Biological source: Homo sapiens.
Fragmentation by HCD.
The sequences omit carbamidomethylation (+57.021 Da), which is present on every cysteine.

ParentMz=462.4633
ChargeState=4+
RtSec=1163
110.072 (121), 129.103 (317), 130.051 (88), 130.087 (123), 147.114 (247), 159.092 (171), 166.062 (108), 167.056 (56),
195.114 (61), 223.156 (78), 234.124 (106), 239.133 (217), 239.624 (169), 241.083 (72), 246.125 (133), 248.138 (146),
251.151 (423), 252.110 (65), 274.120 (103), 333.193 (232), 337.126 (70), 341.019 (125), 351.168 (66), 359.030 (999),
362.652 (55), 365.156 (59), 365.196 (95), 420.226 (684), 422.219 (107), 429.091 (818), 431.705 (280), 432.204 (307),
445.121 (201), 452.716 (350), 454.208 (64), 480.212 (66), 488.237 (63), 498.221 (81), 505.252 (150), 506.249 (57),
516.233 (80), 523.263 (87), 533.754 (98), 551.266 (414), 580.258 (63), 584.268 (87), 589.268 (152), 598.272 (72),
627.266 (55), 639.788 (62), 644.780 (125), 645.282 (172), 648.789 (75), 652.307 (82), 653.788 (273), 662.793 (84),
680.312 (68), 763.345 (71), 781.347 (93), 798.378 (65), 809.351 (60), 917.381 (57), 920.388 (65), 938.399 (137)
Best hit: IHNGTEEKEEEMSWK
Match probability: 99%
PTMs: none | Intensity explained: 50% | From protein: BRISC and BRCA1-A complex member 1 (BABAM1, Q9NWV8) | Precursor neutral mass: 1845.824 Da | Order taken from the database: I1-H2
Assigned peaks: [(147.114, "y1 +K"), (333.193, "y2 +W"), (420.226, "y3 +S"), (551.266, "y4 +M"), (680.312, "y5 +E"), (809.351, "y6 +E"), (938.399, "y7 +E"), (533.754, "y8++ +K"), (598.272, "y9++ +E"), (662.793, "y10++ +E"), (251.151, "b2 +IH"), (365.196, "b3 +N"), (422.219, "b4 +G"), (523.263, "b5 +T"), (652.307, "b6 +E"), (781.347, "b7 +E"), (584.268, "b10++ +KEE"), (648.789, "b11++ +E"), (129.103, "y1-H2O"), (130.087, "y1-NH3"), (920.388, "y7-H2O"), (589.268, "y9-H2O++"), (653.788, "y10-H2O++"), (505.252, "b5-H2O"), (763.345, "b7-H2O"), (639.788, "b11-H2O++"), (223.156, "a2"), (246.125, "int. SW-CO"), (252.110, "int. HN"), (274.120, "int. SW"), (488.237, "int. TEEK"), (516.233, "int. EEKE"), (110.072, "imm. H"), (159.092, "imm. W")]